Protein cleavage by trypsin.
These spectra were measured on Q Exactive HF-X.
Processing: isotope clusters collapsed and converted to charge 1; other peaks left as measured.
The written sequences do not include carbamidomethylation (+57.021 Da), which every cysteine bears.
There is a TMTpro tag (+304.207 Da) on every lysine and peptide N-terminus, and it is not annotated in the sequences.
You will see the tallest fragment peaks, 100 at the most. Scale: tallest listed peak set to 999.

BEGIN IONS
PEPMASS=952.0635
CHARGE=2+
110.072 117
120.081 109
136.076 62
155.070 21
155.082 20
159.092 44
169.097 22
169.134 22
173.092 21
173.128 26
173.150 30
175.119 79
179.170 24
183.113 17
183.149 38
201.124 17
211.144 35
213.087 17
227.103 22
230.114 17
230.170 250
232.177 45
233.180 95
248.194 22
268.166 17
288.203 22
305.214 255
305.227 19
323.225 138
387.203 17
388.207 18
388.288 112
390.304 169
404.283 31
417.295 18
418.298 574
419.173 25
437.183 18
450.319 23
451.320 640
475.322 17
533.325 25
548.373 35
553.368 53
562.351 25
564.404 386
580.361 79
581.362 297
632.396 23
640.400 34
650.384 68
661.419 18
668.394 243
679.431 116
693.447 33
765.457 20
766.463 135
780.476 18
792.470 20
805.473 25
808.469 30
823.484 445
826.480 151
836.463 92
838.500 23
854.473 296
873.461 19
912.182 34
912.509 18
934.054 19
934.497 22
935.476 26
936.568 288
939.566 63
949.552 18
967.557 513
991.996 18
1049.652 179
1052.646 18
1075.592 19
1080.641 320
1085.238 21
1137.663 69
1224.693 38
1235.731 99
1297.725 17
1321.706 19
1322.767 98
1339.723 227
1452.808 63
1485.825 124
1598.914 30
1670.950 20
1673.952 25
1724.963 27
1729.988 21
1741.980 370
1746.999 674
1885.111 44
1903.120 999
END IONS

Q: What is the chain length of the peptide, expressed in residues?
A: Peptide length = 11 residues.

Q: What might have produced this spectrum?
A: LYSWLLGSDIK (very high, 99%)

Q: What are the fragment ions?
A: 136.076 is Imm-Y, 159.092 is Imm-W, 305.214 is cleaved tag, 387.203 is int(SWL), 390.304 is a_1, 418.298 is b_1, 419.173 is int(YSW-H2O), 437.183 is int(YSW), 451.320 is y_1, 553.368 is a_2, 564.404 is y_2, 581.362 is b_2, 640.400 is a_3, 650.384 is b_3-H2O, 661.419 is y_3-H2O, 668.394 is b_3, 679.431 is y_3, 766.463 is y_4, 805.473 is y_5-H2O, 823.484 is y_5, 826.480 is a_4, 836.463 is b_4-H2O, 854.473 is b_4, 936.568 is y_6, 939.566 is a_5, 949.552 is b_5-H2O, 967.557 is b_5, 1049.652 is y_7, 1052.646 is a_6, 1080.641 is b_6, 1137.663 is b_7, 1224.693 is b_8, 1235.731 is y_8, 1321.706 is b_9-H2O, 1322.767 is y_9, 1339.723 is b_9, 1452.808 is b_10, 1485.825 is y_10, 1903.120 is p

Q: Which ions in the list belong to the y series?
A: y1, y2, y3, y4, y5, y6, y7, y8, y9 and y10.

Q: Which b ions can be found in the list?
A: b1, b2, b3, b4, b5, b6, b7, b8, b9 and b10.

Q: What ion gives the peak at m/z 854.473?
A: m/z 854.473, ion b_4, the first 4 residues (LYSW), charge 1+.